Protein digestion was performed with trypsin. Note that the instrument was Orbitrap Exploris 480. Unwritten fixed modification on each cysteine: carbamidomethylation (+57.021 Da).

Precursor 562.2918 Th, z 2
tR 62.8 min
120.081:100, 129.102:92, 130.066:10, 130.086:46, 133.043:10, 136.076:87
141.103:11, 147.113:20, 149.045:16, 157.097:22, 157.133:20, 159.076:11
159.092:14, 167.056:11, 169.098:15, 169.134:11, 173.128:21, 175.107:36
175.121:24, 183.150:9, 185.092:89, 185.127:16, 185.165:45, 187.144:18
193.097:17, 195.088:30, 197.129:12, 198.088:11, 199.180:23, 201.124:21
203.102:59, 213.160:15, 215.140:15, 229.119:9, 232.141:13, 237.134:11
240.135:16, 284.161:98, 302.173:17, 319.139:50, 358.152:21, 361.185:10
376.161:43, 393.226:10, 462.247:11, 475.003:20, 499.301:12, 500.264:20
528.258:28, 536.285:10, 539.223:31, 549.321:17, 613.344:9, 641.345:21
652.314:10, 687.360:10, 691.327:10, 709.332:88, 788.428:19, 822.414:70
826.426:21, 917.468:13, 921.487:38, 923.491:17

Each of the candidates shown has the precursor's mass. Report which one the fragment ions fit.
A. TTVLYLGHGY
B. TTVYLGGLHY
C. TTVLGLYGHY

C, i.e. TTVLGLYGHY. b and y ions with a match: 6 for A, 5 for B and 9 for C.

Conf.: 99%
Fragment assignments:
- 136.076: imm(Y)
- 173.128: int(TV-CO)
- 175.107: a2
- 185.092: b2-H2O
- 185.165: int(VL-CO)
- 195.088: int(GH)
- 201.124: int(TV)
- 203.102: b2
- 213.160: int(VL)
- 284.161: b3-H2O
- 302.173: b3
- 319.139: y2
- 358.152: y3-H2O
- 376.161: y3
- 539.223: y4
- 652.314: y5
- 709.332: y6
- 822.414: y7
- 921.487: y8